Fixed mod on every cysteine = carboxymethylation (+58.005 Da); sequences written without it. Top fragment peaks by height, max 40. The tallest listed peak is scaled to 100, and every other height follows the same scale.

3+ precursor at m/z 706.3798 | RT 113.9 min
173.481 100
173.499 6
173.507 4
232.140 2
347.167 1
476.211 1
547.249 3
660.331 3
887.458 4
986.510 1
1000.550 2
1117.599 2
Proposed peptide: EKFSPLTSNLINLLAEN(+0.98)GR (confidence 90%)
Chemical formula: C93H153N25O31 | Mass error: +0.5 ppm | Bond coverage: 7 of 18 | Precursor neutral mass: 2116.118 Da | Order not fixed by the main ion series: E1-L10, N12-L13, G18-R19
Ion assignments:
173.481 100 ?
173.499 6 ?
173.507 4 ?
232.140 2 y(2)
347.167 1 y(3)
476.211 1 y(4)
547.249 3 y(5)
660.331 3 y(6)
887.458 4 y(8)
986.510 1 ?
1000.550 2 y(9)
1117.599 2 b(10)

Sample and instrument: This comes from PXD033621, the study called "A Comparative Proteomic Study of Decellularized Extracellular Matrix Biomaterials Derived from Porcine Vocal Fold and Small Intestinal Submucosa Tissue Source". The origin of the sample is Sus scrofa. Recorded for this sample: material: vocal fold; treatment: native (not decellularized). Peptides were generated by digestion with trypsin. Mass spectrometer: Orbitrap Fusion.